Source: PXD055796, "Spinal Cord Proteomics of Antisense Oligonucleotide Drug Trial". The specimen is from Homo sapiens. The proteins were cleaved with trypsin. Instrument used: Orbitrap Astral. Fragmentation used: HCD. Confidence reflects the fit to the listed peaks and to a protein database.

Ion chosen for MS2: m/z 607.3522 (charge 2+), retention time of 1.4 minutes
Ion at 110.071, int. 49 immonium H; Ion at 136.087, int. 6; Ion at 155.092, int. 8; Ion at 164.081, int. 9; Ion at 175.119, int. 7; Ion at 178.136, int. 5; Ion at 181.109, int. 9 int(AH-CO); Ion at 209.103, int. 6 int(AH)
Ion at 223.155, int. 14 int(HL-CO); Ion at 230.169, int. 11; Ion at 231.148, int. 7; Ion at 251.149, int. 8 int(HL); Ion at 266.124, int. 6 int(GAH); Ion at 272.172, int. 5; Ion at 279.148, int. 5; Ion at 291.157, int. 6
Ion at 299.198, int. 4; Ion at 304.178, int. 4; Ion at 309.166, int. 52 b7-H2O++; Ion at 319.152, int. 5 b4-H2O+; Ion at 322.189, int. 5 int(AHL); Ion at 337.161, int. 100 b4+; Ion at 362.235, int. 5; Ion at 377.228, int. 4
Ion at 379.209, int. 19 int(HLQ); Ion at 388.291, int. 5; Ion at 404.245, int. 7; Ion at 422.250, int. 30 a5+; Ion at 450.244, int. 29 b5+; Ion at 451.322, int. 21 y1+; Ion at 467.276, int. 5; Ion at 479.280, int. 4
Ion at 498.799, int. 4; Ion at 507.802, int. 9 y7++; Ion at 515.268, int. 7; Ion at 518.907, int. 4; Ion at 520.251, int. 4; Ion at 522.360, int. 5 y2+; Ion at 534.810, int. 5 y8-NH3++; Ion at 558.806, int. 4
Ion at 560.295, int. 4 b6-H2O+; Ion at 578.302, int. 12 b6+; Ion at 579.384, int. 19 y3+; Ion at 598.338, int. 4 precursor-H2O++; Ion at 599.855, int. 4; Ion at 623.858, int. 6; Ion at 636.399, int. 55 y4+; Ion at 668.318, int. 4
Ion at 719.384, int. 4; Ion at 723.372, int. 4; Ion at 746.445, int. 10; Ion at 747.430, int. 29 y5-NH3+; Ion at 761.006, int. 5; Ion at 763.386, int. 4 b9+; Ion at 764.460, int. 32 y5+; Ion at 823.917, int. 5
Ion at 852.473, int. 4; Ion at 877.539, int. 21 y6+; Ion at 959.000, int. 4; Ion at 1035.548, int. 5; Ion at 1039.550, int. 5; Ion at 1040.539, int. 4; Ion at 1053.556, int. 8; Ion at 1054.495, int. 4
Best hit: AGAHLQGGAK(tmtpro) [almost certain]
Monoisotopic mass: 1212.6900 Da
Precursor mass error: -0.1 ppm
Bond coverage: 7 of 9
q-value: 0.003
Precursor neutral mass: 1212.690 Da
Order not fixed by the main ion series: A1-A3